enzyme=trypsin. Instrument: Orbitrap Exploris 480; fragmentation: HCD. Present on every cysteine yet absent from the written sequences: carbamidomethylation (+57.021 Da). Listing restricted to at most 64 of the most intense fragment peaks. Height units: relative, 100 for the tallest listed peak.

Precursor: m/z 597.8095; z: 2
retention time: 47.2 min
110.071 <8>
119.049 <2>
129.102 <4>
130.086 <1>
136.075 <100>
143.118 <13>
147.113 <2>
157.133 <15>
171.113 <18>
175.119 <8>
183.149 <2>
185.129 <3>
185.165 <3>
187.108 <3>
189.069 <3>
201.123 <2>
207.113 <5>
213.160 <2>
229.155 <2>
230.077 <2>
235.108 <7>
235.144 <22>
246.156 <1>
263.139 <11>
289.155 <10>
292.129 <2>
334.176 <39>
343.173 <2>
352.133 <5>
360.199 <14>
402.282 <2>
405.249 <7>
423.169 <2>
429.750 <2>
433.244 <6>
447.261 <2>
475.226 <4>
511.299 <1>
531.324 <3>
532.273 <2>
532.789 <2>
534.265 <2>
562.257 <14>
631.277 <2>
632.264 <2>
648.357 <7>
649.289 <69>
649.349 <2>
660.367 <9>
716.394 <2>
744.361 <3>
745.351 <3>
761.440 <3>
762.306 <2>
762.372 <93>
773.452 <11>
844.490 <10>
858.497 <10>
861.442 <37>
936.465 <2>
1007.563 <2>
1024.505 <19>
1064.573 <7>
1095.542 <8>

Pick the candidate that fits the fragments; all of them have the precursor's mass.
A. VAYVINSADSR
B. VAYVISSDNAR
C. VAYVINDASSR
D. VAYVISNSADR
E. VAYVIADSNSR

VAYVISSDNAR, candidate B.

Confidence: 99%
Assignments:
m/z 136.075: imm Y
m/z 143.118: a2
m/z 171.113: b2
m/z 175.119: y1
m/z 185.165: internal VI-CO
m/z 201.123: internal IS
m/z 207.113: internal AY-CO
m/z 213.160: internal VI
m/z 230.077: internal DN
m/z 235.108: internal AY
m/z 235.144: internal YV-CO
m/z 246.156: y2
m/z 263.139: internal YV
m/z 334.176: b3
m/z 343.173: y3-NH3
m/z 360.199: y3
m/z 405.249: a4
m/z 433.244: b4
m/z 447.261: internal AYVI
m/z 475.226: y4
m/z 562.257: y5
m/z 631.277: y6-H2O
m/z 632.264: y6-NH3
m/z 649.289: y6
m/z 744.361: y7-H2O
m/z 745.351: y7-NH3
m/z 762.372: y7
m/z 861.442: y8
m/z 1024.505: y9
m/z 1095.542: y10